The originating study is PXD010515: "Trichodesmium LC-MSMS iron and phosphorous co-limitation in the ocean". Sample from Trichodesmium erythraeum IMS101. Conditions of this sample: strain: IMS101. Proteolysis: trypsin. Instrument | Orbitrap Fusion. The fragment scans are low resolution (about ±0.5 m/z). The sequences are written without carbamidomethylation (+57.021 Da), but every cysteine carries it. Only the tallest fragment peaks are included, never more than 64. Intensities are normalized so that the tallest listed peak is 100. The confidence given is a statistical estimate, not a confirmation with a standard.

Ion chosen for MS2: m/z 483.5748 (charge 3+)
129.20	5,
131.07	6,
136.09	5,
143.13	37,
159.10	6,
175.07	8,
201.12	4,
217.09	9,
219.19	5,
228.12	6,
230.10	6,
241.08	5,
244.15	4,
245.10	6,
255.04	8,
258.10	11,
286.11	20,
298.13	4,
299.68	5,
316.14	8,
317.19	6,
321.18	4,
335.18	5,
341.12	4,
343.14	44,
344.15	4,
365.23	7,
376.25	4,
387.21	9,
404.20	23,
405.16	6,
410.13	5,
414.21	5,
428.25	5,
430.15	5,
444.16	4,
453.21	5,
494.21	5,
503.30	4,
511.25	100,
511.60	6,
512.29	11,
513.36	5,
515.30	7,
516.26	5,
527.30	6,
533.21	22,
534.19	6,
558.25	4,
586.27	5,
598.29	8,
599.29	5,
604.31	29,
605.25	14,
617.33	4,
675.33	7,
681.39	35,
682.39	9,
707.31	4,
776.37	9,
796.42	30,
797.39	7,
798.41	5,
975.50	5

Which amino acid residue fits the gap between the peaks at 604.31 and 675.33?
The residue matching the gap of 71.02 is alanine (A), residue mass 71.04.

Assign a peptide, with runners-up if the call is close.
GTPFAAQTAAESAAR
Confidence in the match: 0.99

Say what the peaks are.
175.07 → y1
404.20 → y4
533.21 → y5
604.31 → y6
675.33 → y7
776.37 → y8
975.50 → y10
159.10 → b2
387.21 → y4-NH3
586.27 → y6-H2O
527.30 → b6-H2O
131.07 → a2
405.16 → y4 13C
534.19 → y5 13C
605.25 → y6 13C